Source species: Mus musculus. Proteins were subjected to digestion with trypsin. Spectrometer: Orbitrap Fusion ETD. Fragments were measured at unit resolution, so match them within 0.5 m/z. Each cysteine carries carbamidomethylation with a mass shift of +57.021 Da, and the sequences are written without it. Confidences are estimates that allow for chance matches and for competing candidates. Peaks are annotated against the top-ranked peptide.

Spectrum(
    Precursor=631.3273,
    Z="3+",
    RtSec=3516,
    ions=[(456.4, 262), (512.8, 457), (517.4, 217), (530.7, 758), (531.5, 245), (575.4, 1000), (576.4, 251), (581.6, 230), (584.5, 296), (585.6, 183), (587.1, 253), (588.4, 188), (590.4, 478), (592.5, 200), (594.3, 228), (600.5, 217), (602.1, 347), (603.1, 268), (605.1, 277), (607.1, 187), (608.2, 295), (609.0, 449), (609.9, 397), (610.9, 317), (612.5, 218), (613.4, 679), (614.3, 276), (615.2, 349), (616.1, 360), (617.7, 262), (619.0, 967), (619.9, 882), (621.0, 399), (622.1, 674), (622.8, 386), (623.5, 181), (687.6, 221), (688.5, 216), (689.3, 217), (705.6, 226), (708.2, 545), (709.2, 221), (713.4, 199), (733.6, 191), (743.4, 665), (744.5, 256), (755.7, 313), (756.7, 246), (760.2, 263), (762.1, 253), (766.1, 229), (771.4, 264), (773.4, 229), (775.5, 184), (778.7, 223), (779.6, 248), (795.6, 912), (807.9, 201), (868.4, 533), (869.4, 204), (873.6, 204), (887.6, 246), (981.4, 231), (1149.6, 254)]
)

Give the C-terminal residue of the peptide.
Lysine (K)

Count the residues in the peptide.
Number of residues: 16.

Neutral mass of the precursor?
Subtract 1.00728 from the m/z and multiply the result by 3: 1890.960 Da.

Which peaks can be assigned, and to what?
708.2 y(6)
868.4 y(7)
981.4 y(8)
1149.6 y(10)
575.4 y(10) 2+
687.6 y(12) 2+
615.2 b(5)
743.4 b(6)
456.4 b(8) 2+
512.8 b(9) 2+
873.6 b(15) 2+ or y(15)-H2O 2+
709.2 y(6) M+1
869.4 y(7) M+1

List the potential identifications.
QIYLPQPALCPDSVYK
Posterior probability: 99%

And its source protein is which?
Discoidin domain-containing receptor 2 (Ddr2, Q62371), residues 810 to 825.

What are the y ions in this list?
y6, y7, y8, y10 and y12.